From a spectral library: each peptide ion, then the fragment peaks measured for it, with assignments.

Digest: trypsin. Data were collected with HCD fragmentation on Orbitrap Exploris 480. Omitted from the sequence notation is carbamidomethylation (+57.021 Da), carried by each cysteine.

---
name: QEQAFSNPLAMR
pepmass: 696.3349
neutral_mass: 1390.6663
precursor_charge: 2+
mz_array: [101.071, 102.055, 117.102, 120.081, 129.066, 129.102, 130.086, 136.076, 143.118, 147.113, 169.097, 172.108, 175.120, 185.091, 185.164, 187.144, 195.076, 200.102, 203.103, 211.107, 212.103, 213.086, 213.160, 214.118, 215.139, 228.134, 230.113, 240.097, 241.080, 258.108, 260.196, 298.176, 299.174, 306.159, 314.207, 316.186, 331.234, 341.143, 351.129, 368.155, 369.140, 377.196, 386.164, 387.224, 391.238, 395.155, 423.148, 439.192, 440.177, 442.269, 457.203, 462.273, 463.219, 513.302, 530.260, 547.287, 558.784, 559.240, 570.309, 586.258, 587.336, 588.800, 591.315, 670.265, 678.319, 678.825, 687.334, 692.364, 701.375, 761.422, 762.422, 763.411, 787.339, 788.408, 791.400, 872.467, 873.457, 878.428, 884.415, 889.481, 890.485, 918.445, 931.437, 935.474, 949.463, 1002.559, 1003.567, 1004.568, 1005.534, 1006.514, 1059.513, 1060.497, 1074.610, 1075.610, 1077.521, 1117.551, 1134.571, 1176.593, 1188.692, 1263.618]
intensity_array: [39, 3, 10, 11, 6, 8, 6, 3, 3, 10, 3, 4, 12, 6, 5, 93, 5, 8, 5, 5, 10, 8, 3, 5, 100, 28, 16, 21, 16, 25, 6, 6, 8, 9, 15, 3, 3, 4, 4, 11, 69, 12, 14, 4, 4, 3, 4, 11, 35, 4, 5, 9, 9, 3, 10, 3, 9, 4, 3, 4, 44, 3, 6, 4, 4, 7, 64, 11, 25, 4, 6, 16, 4, 82, 6, 3, 3, 32, 3, 5, 8, 4, 3, 74, 71, 3, 6, 7, 10, 59, 6, 23, 6, 7, 44, 6, 49, 31, 4, 6]
ann: ["a1+", "E immonium", null, "F immonium", null, null, null, null, null, null, null, "internal QA-CO", "y1+", null, null, null, null, "internal QA", null, null, "internal NP", null, null, null, null, null, "a2+", "b2-H2O+", "b2-NH3+", "b2+", null, null, null, "y2+", null, null, null, null, null, "b3-H2O+", "b3-NH3+", "y3+", "b3+", null, null, null, null, "b4-H2O+", "b4-NH3+", null, "b4+", null, null, null, null, null, "y10-H2O++", null, "y5-NH3+", "b5-H2O+", "y5+", null, null, null, null, null, "prec-H2O++", null, "y6+", null, null, null, "b7-H2O+", "y7+", null, null, null, null, null, null, null, "y8-NH3+", null, "y8+", null, null, null, null, null, "y9+", null, null, null, null, null, "y10-NH3+", "y10+", null, null, "y11+"]
Match probability: 90%

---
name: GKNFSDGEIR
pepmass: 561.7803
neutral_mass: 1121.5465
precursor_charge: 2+
mz_array: [102.055, 110.071, 112.087, 113.071, 115.087, 120.081, 129.102, 129.115, 130.087, 136.076, 138.055, 141.102, 143.082, 143.118, 147.113, 157.109, 158.092, 169.098, 173.129, 175.119, 186.124, 198.087, 202.052, 203.308, 208.109, 215.139, 219.080, 234.122, 237.123, 258.145, 282.154, 283.141, 288.203, 290.149, 297.156, 300.167, 307.143, 315.166, 318.146, 319.179, 325.711, 335.154, 409.194, 419.239, 432.239, 447.237, 474.272, 476.734, 485.219, 497.766, 516.258, 526.249, 529.294, 529.770, 534.275, 538.762, 539.279, 539.779, 543.274, 544.267, 546.241, 551.206, 552.288, 552.774, 575.289, 589.293, 618.322, 619.329, 620.320, 637.340, 642.312, 645.313, 676.326, 716.354, 717.376, 736.393, 753.385, 776.425, 804.421, 805.411, 807.429, 817.397, 823.398, 828.420, 832.425, 833.413, 903.462, 920.426, 924.471, 936.472, 937.441, 947.454, 948.442, 981.487]
intensity_array: [4, 26, 10, 10, 11, 12, 100, 6, 6, 34, 10, 6, 4, 11, 9, 3, 7, 6, 7, 58, 54, 5, 8, 3, 5, 6, 7, 5, 6, 5, 5, 10, 18, 5, 5, 11, 6, 4, 6, 5, 4, 3, 5, 5, 7, 5, 19, 4, 9, 6, 7, 5, 19, 34, 6, 6, 5, 7, 11, 7, 4, 6, 5, 18, 7, 9, 8, 9, 4, 39, 5, 9, 43, 14, 4, 5, 8, 6, 8, 6, 9, 14, 41, 8, 9, 5, 15, 9, 4, 9, 75, 9, 10, 7]
ann: ["E immonium", null, "R-NH3 immonium", null, null, "F immonium", null, "R immonium", null, null, null, null, null, null, null, "y1-H2O+", "y1-NH3+", "b2-NH3+", null, "y1+", "b2+", null, null, null, null, null, null, null, null, null, "b3-H2O+", "b3-NH3+", "y2+", null, null, "b3+", null, null, null, null, null, null, null, "a4+", null, "b4+", "y4+", null, null, null, "b5-H2O+", null, null, null, "b5+", null, null, null, null, null, null, null, null, "prec-H2O++", null, "y5+", null, null, null, null, null, null, "y6+", null, null, null, null, null, null, null, null, null, "y7+", null, null, null, null, "y8-NH3+", null, null, "y8+", null, "b9+", null]
Match probability: 99%

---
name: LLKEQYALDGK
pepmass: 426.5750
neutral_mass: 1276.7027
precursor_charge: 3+
mz_array: [101.071, 102.055, 110.071, 120.081, 127.051, 129.066, 129.102, 130.086, 136.076, 138.055, 143.082, 143.118, 147.113, 155.045, 155.082, 157.133, 171.113, 172.072, 173.129, 175.119, 183.113, 185.128, 185.164, 186.124, 187.109, 197.128, 199.180, 201.123, 202.054, 204.134, 212.104, 213.160, 219.080, 221.103, 227.176, 229.119, 240.098, 242.187, 248.160, 249.099, 267.109, 274.119, 312.180, 313.187, 317.218, 319.162, 341.684, 345.156, 359.242, 374.224, 384.710, 394.226, 394.723, 400.255, 417.253, 432.246, 447.264, 450.275, 464.256, 471.293, 472.325, 481.762, 503.282, 508.278, 517.762, 518.267, 526.274, 535.290, 559.316, 582.821, 585.410, 593.331, 594.330, 596.320, 612.372, 618.364, 623.332, 625.295, 633.335, 634.358, 635.351, 640.284, 651.333, 666.344, 667.332, 682.359, 683.307, 713.390, 733.381, 738.370, 739.364, 775.439, 777.381, 794.401, 846.463, 848.414, 865.463, 906.430, 923.447, 961.498]
intensity_array: [9, 11, 8, 35, 11, 8, 100, 18, 49, 25, 5, 18, 41, 11, 6, 17, 4, 19, 5, 20, 4, 9, 10, 12, 5, 10, 44, 10, 7, 53, 4, 4, 8, 4, 8, 7, 10, 11, 5, 12, 12, 9, 4, 8, 6, 24, 4, 7, 4, 7, 4, 8, 7, 4, 4, 25, 5, 4, 16, 7, 13, 11, 29, 4, 6, 7, 26, 26, 6, 17, 18, 6, 11, 5, 5, 10, 5, 18, 4, 22, 5, 15, 7, 15, 8, 26, 8, 8, 4, 7, 6, 4, 7, 9, 4, 5, 4, 4, 33, 6]
ann: ["Q immonium", "E immonium", null, null, null, null, "y1-H2O+", "y1-NH3+", "Y immonium", null, null, null, "y1+", null, null, null, null, null, null, null, null, null, null, "y2-H2O+", "y2-NH3+", null, "a2+", null, null, "y2+", null, null, null, null, "b2+", null, null, null, null, null, null, null, null, null, null, "y3+", null, null, null, null, null, null, null, null, null, "y4+", null, null, null, null, null, null, "y5+", null, "y9-NH3++", "y9-NH3++ isotope", "y9++", null, null, "y10++", null, null, null, null, "b5+", null, null, null, null, null, null, null, null, "y6+", null, null, null, null, null, null, null, "b6+", "y7-NH3+", "y7+", "b7+", null, null, "y8-NH3+", "y8+", null]
Match probability: 99%

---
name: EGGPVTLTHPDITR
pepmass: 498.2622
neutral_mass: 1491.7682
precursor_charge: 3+
mz_array: [101.071, 102.055, 104.053, 110.071, 115.087, 120.081, 127.086, 129.102, 131.081, 136.076, 141.066, 143.118, 147.113, 155.081, 157.133, 159.076, 169.060, 169.133, 171.113, 173.128, 175.090, 175.119, 183.114, 185.165, 187.071, 187.144, 197.128, 198.087, 201.087, 201.123, 203.085, 211.118, 212.103, 213.160, 215.138, 221.102, 222.088, 226.154, 230.080, 234.145, 239.113, 244.091, 249.160, 254.150, 280.165, 283.176, 295.140, 298.176, 301.167, 316.184, 323.134, 335.193, 337.187, 348.157, 352.199, 369.698, 376.198, 387.195, 389.250, 394.208, 402.244, 406.711, 417.230, 417.569, 420.223, 422.200, 425.249, 435.233, 453.245, 476.763, 488.770, 496.253, 504.275, 505.245, 517.273, 523.252, 527.287, 554.269, 567.817, 576.823, 601.329, 625.346, 630.357, 648.388, 672.309, 680.373, 684.408, 721.414, 731.432, 738.390, 758.407, 767.417, 782.336, 793.417, 795.421, 812.422, 839.435, 896.445, 952.531, 1053.569]
intensity_array: [4, 20, 4, 30, 3, 7, 31, 5, 7, 18, 5, 8, 4, 19, 3, 10, 19, 33, 3, 30, 18, 12, 3, 9, 5, 20, 15, 7, 3, 23, 6, 5, 4, 3, 15, 3, 3, 15, 3, 3, 15, 3, 3, 4, 3, 3, 25, 7, 11, 4, 21, 3, 4, 3, 6, 14, 3, 3, 12, 46, 4, 7, 3, 3, 15, 6, 6, 4, 11, 9, 4, 6, 4, 6, 17, 8, 56, 3, 3, 13, 100, 6, 17, 7, 3, 4, 3, 3, 5, 25, 3, 3, 5, 30, 21, 3, 23, 3, 5, 7]
ann: [null, "a1+", null, "H immonium", null, null, "internal GP-CO", null, null, null, null, null, null, "internal GP", null, "a2+", "b2-H2O+", "internal PV-CO", null, "internal VT-CO", null, "y1+", "internal VT-H2O", null, "b2+", "internal TL-CO", "internal PV", null, null, "internal VT", null, "internal TH-CO", "internal GGP", null, "internal TL", "internal TH-H2O", null, null, null, null, "internal TH", "b3+", null, "internal GPV", "internal PVT-H2O", null, null, "internal PVT", "y5++", "internal TLT", "b4-H2O+", null, null, null, "internal LTH", "y6++", null, null, "y3+", null, null, null, null, null, "y7++", "b5-H2O+", null, null, "internal TLTH", "y8++", null, null, "y4+", null, null, "b6-H2O+", "y9++", null, "y10-H2O++", "y10++", "y5+", "y11++", null, null, null, null, null, null, null, "y6+", null, null, null, null, null, null, "y7+", null, "y8+", "y9+"]
Match probability: 99%

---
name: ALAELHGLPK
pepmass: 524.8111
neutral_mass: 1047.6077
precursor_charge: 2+
mz_array: [101.071, 102.055, 110.071, 120.081, 129.066, 129.102, 136.076, 143.118, 147.113, 157.133, 159.076, 165.102, 166.053, 169.133, 171.113, 173.092, 175.119, 177.102, 185.128, 185.160, 186.087, 197.128, 199.180, 201.087, 201.124, 215.137, 217.098, 221.092, 223.074, 227.175, 233.165, 234.123, 242.081, 243.133, 244.165, 245.091, 256.165, 259.107, 261.158, 262.118, 276.134, 288.203, 292.129, 299.171, 333.187, 389.225, 401.225, 402.245, 408.152, 414.272, 432.755, 442.733, 457.252, 460.238, 461.246, 462.265, 473.283, 489.297, 513.354, 515.273, 527.330, 532.283, 551.331, 554.279, 556.322, 563.314, 586.369, 621.334, 640.412, 643.355, 661.326, 664.287, 664.429, 692.367, 697.435, 700.413, 754.460, 756.437, 769.428, 774.409, 775.422, 787.445, 793.481, 797.504, 800.386, 801.447, 805.460, 825.493, 826.486, 827.476, 863.422, 864.508, 873.478, 882.518, 883.508, 884.488, 885.445, 901.485, 934.464, 935.439]
intensity_array: [7, 10, 10, 100, 4, 11, 16, 6, 7, 47, 8, 30, 15, 3, 4, 6, 19, 8, 28, 4, 5, 4, 16, 7, 4, 4, 6, 15, 19, 9, 6, 3, 4, 4, 13, 7, 5, 12, 4, 12, 45, 6, 14, 3, 3, 5, 4, 9, 4, 5, 7, 7, 21, 4, 17, 4, 12, 4, 4, 3, 5, 29, 6, 3, 6, 5, 4, 10, 7, 29, 38, 4, 5, 3, 3, 14, 5, 10, 3, 95, 5, 30, 6, 6, 5, 11, 6, 10, 5, 4, 4, 26, 3, 8, 4, 10, 14, 5, 4, 7]
ann: [null, "E immonium", "H immonium", null, null, "y1-H2O+", null, null, "y1+", "a2+", null, null, null, null, null, null, null, null, "b2+", null, null, null, null, null, null, null, null, null, null, null, null, null, null, null, "y2+", null, "b3+", null, null, null, null, null, null, null, null, null, null, null, null, "y4+", "y8++", null, null, null, null, null, null, "y9++", null, null, null, null, "y5+", null, null, null, null, null, null, null, null, null, null, "b7+", null, null, null, null, null, null, null, "b8-H2O+", null, null, null, null, "b8+", null, null, null, null, "y8+", null, null, null, "b9-H2O+", null, null, null, null]
Match probability: 99%